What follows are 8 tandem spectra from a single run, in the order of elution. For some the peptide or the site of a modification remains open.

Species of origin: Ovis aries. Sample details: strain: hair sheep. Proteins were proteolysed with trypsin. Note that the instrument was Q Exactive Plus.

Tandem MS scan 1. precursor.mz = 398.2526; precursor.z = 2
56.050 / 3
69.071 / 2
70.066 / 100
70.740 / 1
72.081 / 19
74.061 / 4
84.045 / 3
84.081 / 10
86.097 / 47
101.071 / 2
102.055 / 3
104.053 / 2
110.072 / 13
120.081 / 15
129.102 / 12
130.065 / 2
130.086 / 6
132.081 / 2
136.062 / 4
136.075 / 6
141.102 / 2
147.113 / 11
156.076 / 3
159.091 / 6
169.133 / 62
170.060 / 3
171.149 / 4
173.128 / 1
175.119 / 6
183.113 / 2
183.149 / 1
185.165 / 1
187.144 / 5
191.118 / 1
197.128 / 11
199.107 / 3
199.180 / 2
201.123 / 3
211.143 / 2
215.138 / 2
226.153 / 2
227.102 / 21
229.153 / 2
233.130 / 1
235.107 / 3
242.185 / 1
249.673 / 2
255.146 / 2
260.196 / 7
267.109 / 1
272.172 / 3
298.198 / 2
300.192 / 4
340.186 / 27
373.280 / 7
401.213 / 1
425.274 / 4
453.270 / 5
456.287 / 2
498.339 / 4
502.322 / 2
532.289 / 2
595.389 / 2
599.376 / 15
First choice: PVPELLK, more likely than not
Ions assigned:
immonium P	70.066
a2	169.133
immonium L/I	86.097
internal PEL	340.186
internal PE	227.102
immonium V	72.081
y5	599.376
y1-H2O	129.102
y1	147.113
b2	197.128
immonium K-NH3	84.081
y3	373.280
y2	260.196
y1-NH3	130.086
internal PELL	453.270
y5++	300.192
internal PE-CO	199.107
immonium E-H2O	84.045
immonium E	102.055
y4	502.322
y2-H2O	242.185

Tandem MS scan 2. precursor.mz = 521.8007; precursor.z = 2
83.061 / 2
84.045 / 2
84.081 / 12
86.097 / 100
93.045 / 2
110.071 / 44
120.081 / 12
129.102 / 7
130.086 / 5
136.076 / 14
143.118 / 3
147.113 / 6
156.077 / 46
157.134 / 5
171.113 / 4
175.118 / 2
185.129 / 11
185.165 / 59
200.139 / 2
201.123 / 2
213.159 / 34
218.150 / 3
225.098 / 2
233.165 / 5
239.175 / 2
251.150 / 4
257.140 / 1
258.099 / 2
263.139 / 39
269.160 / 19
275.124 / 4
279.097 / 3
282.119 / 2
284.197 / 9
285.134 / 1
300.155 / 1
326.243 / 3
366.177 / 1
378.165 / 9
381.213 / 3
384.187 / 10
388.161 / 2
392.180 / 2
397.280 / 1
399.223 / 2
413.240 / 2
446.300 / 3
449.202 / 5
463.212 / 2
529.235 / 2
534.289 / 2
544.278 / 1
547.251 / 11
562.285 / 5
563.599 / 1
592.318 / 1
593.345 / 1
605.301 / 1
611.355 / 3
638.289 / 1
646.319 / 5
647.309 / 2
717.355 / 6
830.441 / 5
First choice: unassigned

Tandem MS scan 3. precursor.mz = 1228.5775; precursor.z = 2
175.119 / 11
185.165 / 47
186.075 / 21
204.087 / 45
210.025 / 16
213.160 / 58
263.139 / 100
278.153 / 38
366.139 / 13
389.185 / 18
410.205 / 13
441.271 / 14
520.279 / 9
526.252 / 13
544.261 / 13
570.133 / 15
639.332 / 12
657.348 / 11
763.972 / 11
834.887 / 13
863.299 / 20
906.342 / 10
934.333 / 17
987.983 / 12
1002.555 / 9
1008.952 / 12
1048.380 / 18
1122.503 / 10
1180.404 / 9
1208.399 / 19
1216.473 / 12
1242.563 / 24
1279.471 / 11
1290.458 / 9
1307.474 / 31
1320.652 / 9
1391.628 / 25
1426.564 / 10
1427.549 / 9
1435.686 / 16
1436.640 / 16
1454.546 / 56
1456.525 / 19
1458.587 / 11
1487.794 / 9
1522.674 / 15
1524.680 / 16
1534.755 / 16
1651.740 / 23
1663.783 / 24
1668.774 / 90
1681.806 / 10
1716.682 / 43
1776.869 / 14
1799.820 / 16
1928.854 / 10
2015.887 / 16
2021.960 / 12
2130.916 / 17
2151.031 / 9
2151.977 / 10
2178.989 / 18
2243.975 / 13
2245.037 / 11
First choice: VIIDSEMPLTDREYC[Carbamidomethyl]NLEMK, highly likely
Mass error: -1.2 ppm
Share of listed intensity explained: 35%
Protein match: Inactive ribonuclease-like protein 9 (JEQ12_017984, A0A836D054)
Protein positions: 357-376
Stretches of unproven order: V1-I2, P8-D11, R12-N16, L17-E18, M19-K20
Ions assigned:
y13	1668.774
b2	213.160
a2	185.165
y2	278.153
y9	1242.563
y13-NH3	1651.740
y3-H2O	389.185
b18	2178.989
y17	2130.916
y14	1799.820
y16	2015.887
b4	441.271
y13++	834.887
b6-H2O	639.332
b6	657.348
y18++	1122.503
y15	1928.854
y4	520.279

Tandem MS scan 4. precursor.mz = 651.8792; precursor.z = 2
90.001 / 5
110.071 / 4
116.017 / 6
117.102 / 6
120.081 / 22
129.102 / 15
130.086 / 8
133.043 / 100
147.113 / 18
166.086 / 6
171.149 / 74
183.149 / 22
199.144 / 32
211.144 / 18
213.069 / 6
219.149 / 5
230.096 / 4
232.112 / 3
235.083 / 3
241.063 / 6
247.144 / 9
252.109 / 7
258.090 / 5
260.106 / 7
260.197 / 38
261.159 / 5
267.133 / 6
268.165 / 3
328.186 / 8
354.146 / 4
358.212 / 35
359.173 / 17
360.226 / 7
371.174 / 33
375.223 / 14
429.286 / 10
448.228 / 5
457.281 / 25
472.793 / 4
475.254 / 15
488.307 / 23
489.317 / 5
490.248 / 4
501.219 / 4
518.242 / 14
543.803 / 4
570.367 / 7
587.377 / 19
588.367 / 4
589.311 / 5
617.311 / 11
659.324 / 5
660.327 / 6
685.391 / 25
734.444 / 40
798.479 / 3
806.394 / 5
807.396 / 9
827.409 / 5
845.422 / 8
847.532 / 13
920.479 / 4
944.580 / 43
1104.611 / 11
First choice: no confident match

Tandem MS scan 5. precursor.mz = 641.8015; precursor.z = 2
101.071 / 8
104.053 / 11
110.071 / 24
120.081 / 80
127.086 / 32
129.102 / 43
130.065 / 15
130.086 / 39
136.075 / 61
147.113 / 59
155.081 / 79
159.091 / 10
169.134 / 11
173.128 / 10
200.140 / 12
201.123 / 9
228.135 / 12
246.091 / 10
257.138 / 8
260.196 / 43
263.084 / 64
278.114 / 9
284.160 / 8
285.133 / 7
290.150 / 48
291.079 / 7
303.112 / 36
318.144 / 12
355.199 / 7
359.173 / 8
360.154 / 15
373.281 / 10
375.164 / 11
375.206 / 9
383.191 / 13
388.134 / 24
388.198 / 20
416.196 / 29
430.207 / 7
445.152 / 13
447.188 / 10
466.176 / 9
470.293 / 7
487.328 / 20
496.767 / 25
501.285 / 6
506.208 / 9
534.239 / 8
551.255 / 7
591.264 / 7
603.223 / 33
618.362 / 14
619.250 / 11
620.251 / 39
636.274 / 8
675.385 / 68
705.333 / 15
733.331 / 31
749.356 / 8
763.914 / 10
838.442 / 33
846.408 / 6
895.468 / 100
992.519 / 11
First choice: none found

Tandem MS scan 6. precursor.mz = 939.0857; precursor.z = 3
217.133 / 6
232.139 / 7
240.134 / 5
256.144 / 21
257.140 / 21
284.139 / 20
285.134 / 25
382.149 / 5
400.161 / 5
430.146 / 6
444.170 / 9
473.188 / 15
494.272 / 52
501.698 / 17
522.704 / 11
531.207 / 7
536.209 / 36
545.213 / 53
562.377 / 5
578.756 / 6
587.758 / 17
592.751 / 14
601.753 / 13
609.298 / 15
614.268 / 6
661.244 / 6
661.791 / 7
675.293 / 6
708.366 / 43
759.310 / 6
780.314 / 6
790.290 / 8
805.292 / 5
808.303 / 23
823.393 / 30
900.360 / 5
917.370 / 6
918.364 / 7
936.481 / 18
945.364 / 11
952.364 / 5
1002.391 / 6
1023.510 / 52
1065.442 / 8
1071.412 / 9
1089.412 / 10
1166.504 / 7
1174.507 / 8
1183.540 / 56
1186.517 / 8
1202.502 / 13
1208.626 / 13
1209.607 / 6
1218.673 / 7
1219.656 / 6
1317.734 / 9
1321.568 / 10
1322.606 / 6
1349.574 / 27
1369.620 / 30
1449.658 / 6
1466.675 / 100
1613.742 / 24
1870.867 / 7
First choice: no peptide assigned

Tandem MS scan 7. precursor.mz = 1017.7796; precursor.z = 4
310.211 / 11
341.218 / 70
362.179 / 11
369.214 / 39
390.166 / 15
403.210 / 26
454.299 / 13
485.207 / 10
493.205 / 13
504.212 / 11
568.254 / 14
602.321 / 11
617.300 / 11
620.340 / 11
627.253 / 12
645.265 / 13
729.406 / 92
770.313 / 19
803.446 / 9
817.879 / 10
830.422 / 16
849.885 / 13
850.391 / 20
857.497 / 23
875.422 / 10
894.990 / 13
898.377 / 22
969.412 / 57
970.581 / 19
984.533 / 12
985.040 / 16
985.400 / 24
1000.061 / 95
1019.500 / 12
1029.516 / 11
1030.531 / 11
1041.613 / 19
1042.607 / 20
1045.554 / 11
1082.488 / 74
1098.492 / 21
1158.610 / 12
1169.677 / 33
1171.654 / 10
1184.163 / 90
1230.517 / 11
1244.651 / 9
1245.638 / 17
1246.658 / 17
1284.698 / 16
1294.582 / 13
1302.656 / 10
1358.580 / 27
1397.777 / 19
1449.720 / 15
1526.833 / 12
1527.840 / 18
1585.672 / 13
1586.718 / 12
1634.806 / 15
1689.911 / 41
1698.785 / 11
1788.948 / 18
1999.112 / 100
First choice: no peptide assigned

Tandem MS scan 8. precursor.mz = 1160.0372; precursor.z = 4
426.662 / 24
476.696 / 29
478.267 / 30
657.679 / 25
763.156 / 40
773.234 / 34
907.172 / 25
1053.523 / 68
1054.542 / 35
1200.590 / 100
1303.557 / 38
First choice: QGLLGAYHEEAC[Carbamidomethyl]FSLTIPFQPEDPALSSMC[Carbamidomethyl]AYFLDNRNM[Oxidation]K, about even; alternatively QGLLGAYHEEAC[Carbamidomethyl]FSLTIPFQPEDPALSSM[Oxidation]C[Carbamidomethyl]AYFLDNRNMK, less likely
The site of the modification is ambiguous.
Ions assigned (top candidate):
y8	1053.523